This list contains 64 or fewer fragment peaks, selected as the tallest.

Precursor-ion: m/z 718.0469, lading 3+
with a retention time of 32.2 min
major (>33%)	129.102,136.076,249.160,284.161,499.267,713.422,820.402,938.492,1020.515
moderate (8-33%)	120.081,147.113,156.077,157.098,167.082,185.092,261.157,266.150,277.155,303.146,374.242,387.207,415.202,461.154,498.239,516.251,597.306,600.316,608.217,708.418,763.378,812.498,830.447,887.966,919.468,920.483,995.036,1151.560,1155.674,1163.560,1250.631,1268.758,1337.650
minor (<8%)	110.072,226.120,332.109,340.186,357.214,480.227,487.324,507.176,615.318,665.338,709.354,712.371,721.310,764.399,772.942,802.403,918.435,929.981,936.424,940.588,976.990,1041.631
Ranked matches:
1. YLTDDEFINTKVPEIINK, 99%
Elemental formula: C98H154N22O32 | Calculated monoisotopic mass: 2151.1100 Da | Precursor mass error: +4.1 ppm | Cleavages seen: 16 of 17 | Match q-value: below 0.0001 | From protein: A-type ATP synthase subunit A (atpA, Q6LYE7) | Species: Methanococcus maripaludis | Observed mass: 2151.119 Da | Order not fixed by the main ion series: P13-E14
Labelled peaks:
147.113 y1
261.157 y2
374.242 y3
487.324 y4
713.422 y6
357.214 y6²⁺
812.498 y7
940.588 y8
1041.631 y9
1155.674 y10
1268.758 y11
708.418 y12²⁺
772.942 y13²⁺
830.447 y14²⁺
887.966 y15²⁺
938.492 y16²⁺
995.036 y17²⁺
277.155 b2
129.102 y1-H2O
929.981 y16-NH3²⁺
249.160 a2
712.371 parent-NH3³⁺
332.109 int TDD
340.186 int PEI
461.154 int TDDE
507.176 int DDEF
120.081 imm(F)
136.076 imm(Y)

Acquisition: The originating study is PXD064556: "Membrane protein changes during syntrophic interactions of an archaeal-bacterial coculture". Species in the dataset: Nitratidesulfovibrio vulgaris str. Hildenborough and Methanococcus maripaludis S2. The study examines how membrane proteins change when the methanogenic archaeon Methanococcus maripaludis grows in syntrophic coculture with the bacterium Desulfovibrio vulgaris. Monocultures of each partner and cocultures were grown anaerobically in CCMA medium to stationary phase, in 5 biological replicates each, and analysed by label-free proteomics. The sample: treatment: monoculture; material: whole cells; medium: CCMA medium, anaerobic, 37 °C; time: stationary phase. Digestion enzyme: trypsin. The mass spectrometer used was Orbitrap Exploris 480, with HCD as the fragmentation method.